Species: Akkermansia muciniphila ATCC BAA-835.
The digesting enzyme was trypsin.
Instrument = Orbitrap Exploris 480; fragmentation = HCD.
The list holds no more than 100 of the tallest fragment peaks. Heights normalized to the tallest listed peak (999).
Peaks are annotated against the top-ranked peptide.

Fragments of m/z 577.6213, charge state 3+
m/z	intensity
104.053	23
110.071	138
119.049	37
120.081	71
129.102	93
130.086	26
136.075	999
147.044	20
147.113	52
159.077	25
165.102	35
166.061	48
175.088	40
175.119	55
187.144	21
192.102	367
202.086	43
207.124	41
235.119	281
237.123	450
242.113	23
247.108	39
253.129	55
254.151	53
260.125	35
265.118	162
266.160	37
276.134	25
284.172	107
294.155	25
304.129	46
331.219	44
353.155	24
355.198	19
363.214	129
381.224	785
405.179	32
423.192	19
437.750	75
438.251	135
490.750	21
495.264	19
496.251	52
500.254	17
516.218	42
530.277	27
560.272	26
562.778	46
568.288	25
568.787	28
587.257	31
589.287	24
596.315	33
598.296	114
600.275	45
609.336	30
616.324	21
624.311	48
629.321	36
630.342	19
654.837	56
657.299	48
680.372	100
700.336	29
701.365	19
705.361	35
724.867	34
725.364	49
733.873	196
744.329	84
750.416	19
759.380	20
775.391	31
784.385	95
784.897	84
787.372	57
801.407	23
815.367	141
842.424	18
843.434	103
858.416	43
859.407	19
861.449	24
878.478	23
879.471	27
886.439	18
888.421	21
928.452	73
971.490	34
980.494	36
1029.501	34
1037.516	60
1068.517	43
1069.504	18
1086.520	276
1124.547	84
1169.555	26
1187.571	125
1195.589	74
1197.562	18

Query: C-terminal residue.
Lysine, i.e. K.

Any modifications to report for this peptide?
Negative.

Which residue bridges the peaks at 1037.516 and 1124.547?
Delta = 87.031; match: serine (S) (residue mass 87.032).

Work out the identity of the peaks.
immonium H 110.071, y1-H2O 129.102, y1-NH3 130.086, immonium Y 136.075, y1 147.113, int(TG) 159.077, int(PH-CO) 207.124, int(PH) 235.119, a2 237.123, int(TGT-H2O) 242.113, b2-H2O 247.108, int(TGT) 260.125, b2 265.118, y2-H2O 266.160, y2 284.172, b3-H2O 304.129, int(ASGH) 353.155, y3-H2O 363.214, y3 381.224, b4-H2O 405.179, b4 423.192, y8++ 490.750, y4 496.251, y10++ 562.778, y11++ 598.296, y5 609.336, y12++ 654.837, y6 680.372, y13++ 705.361, y14-H2O++ 724.867, y14-NH3++ 725.364, y14++ 733.873, y15-H2O++ 775.391, y7 843.434, b9 888.421, y8 980.494, y9 1037.516, y10 1124.547, y11 1195.589

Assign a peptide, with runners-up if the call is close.
YTGTIASGHYAIDPHK - 99%

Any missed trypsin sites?
Missed sites: 0.

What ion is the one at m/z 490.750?
m/z 490.750 is identified as y8++, representing the last 8 residues (HYAIDPHK), charge 2+.

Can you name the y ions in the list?
y1, y2, y3, y4, y5, y6, y7, y8, y9, y10, y11, y12, y13 and y14.

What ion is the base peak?
What appears at m/z 136.075 is immonium Y, namely the immonium ion of tyrosine.